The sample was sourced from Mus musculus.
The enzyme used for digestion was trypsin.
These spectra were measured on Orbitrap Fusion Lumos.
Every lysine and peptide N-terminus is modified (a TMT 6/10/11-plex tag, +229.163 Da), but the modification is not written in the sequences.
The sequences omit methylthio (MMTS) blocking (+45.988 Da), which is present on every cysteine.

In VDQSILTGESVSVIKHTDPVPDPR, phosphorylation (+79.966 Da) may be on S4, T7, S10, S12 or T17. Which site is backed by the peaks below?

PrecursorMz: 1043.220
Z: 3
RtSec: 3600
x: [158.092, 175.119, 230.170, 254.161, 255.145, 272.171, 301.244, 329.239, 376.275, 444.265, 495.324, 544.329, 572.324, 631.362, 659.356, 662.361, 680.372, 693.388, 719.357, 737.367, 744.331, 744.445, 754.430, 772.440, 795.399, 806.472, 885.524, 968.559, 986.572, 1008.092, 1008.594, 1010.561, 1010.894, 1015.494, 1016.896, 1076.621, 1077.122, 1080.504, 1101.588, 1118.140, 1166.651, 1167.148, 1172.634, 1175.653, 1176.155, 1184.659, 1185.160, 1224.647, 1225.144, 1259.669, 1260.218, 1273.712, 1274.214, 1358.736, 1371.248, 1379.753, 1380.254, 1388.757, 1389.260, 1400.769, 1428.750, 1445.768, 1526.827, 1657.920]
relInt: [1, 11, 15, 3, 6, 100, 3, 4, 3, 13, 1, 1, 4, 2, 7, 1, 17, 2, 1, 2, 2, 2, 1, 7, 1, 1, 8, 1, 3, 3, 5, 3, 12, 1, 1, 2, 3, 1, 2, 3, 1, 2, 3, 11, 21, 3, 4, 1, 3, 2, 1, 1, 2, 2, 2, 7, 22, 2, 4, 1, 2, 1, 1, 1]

The location is T17: VDQSILTGESVSVIKHT(ph)DPVPDPR. Modification at T17 explains b15^2+ at 1008.092, b16^2+ at 1076.621 and b14 at 1657.920; modification at S12 does not. Supporting ion data: b15^2+ at 1008.092, b10 at 1259.669 and b11 at 1358.736. Fit: T17, not S10. A fit to b7 at 986.572, b15^2+ at 1008.092 and b9 at 1172.634 is obtained with T17 and not with T7.

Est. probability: 98%
Labelled peaks: y1-NH3 (158.09); y1 (175.12); tag ion (230.17); y2-H2O (254.16); y2-NH3 (255.15); y2 (272.17); a1 (301.24); b1 (329.24); b2 (444.27); internal-KH (495.32); a3 (544.33); b3 (572.32); a4 (631.36); b4 (659.36); y6-H2O (662.36); y6 (680.37); a5 (744.45); b5-H2O (754.43); b5 (772.44); y7 (795.40); b6 (885.52); b7-H2O (968.56); b7 (986.57); b15^2+ (1008.09); b15^2+ isotope (1008.59); precursor-H3PO4^3+ (1010.56); y9-H3PO4 (1015.49); b16^2+ (1076.62); b16^2+ isotope (1077.12); b17-H3PO4^2+ (1118.14); b9 (1172.63); b18-H3PO4^2+ (1175.65); b18-H3PO4^2+ isotope (1176.16); b18^2+ (1224.65); b18^2+ isotope (1225.14); b10 (1259.67); b20-H3PO4^2+ (1273.71); b20-H3PO4^2+ isotope (1274.21); b11 (1358.74); b22-H3PO4^2+ (1379.75); b22-H3PO4^2+ isotope (1380.25); b22^2+ (1428.75); b12 (1445.77); b13-H2O (1526.83); b14 (1657.92)